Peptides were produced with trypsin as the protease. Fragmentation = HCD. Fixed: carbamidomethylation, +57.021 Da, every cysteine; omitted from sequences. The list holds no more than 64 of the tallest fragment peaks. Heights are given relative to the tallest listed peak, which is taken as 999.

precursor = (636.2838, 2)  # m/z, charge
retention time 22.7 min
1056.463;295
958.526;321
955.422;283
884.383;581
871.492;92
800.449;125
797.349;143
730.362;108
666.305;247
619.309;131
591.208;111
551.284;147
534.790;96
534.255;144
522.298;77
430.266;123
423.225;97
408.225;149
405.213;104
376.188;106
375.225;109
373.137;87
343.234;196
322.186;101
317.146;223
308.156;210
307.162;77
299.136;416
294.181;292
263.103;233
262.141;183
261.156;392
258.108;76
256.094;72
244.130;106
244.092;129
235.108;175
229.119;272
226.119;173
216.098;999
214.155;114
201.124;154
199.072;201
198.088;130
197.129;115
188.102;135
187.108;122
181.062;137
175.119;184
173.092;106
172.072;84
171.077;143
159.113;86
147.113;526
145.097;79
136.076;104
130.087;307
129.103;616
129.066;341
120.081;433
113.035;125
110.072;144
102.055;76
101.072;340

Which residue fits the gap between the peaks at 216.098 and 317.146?
Gap of 101.048 observed, consistent with residue mass 101.048 for threonine (T).

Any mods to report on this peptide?
No, none.

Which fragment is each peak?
{"101.072": "immonium Q", "102.055": "immonium E", "120.081": "immonium F", "129.103": "y1-H2O", "130.087": "y1-NH3", "145.097": "int. TA-CO", "147.113": "y1", "173.092": "int. TA", "188.102": "a2", "198.088": "b2-H2O", "199.072": "b2-NH3", "216.098": "b2", "244.092": "int. DQ", "258.108": "int. QE", "294.181": "y2", "299.136": "b3-H2O", "317.146": "b3", "373.137": "int. DQE", "405.213": "y3-H2O", "423.225": "y3", "534.255": "y4-NH3", "551.284": "y4", "666.305": "y5", "797.349": "y6", "884.383": "y7", "955.422": "y8", "1056.463": "y9"}

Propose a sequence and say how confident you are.
TNTASMDQEFK 0.99

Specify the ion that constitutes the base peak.
m/z 216.098 is b2: the first 2 residues (TN), charge 1+.

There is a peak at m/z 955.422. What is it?
The signal at m/z 955.422 corresponds to y8, namely the last 8 residues (ASMDQEFK), charge 1+.

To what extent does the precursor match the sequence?
Error +2.4 ppm vs. calculated m/z 636.2823.